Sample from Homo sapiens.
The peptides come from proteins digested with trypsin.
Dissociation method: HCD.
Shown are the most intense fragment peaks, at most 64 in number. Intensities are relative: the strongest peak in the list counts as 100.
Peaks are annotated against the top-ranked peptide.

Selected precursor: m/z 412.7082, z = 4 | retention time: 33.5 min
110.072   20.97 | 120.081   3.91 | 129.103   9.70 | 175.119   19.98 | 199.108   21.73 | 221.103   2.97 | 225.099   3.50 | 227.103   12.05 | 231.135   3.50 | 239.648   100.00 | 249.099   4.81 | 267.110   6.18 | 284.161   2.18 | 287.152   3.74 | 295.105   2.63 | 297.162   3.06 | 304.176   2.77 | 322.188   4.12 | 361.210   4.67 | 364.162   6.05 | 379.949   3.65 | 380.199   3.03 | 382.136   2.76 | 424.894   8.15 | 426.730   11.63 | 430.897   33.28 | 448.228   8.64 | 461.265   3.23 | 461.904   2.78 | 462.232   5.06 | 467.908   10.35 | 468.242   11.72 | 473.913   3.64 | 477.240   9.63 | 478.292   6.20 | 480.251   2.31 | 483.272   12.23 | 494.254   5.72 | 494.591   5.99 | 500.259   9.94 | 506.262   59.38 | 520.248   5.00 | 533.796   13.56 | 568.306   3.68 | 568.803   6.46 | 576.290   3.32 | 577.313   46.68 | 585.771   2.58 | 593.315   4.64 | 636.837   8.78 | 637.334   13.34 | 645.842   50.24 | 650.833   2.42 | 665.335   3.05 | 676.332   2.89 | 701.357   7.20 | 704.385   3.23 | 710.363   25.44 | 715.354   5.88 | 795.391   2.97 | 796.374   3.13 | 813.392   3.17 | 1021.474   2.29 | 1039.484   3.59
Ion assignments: [(175.119, "y1"), (478.292, "y3"), (239.648, "y3++"), (593.315, "y4"), (297.162, "y4++"), (361.210, "y5++"), (426.730, "y6++"), (483.272, "y7++"), (533.796, "y8++"), (577.313, "y9++"), (645.842, "y10++"), (430.897, "y10+++"), (710.363, "y11++"), (473.913, "y11+++"), (506.262, "y12+++"), (379.949, "y12++++"), (796.374, "b7"), (585.771, "b10++"), (461.265, "y3-NH3"), (231.135, "y3-NH3++"), (576.290, "y4-NH3"), (704.385, "y5-NH3"), (568.306, "y9-H2O++"), (568.803, "y9-NH3++"), (636.837, "y10-H2O++"), (637.334, "y10-NH3++"), (701.357, "y11-H2O++"), (199.108, "PE-CO internal"), (225.099, "HS internal"), (227.103, "PE internal"), (249.099, "EH-H2O internal"), (267.110, "EH internal"), (304.176, "FR internal"), (364.162, "PEH internal"), (110.072, "immonium H"), (120.081, "immonium F"), (380.199, "y12++++ iso1")]
Plausible peptides:
  MPEHSTLMKDFRR 99%
PTMs: none
Theoretical neutral mass: 1646.8021 Da
Precursor mass error: +1.0 ppm
Explained intensity: 80%
Organism: Homo sapiens
Measured neutral mass: 1646.804 Da
Residues the ladder does not order: F11-R12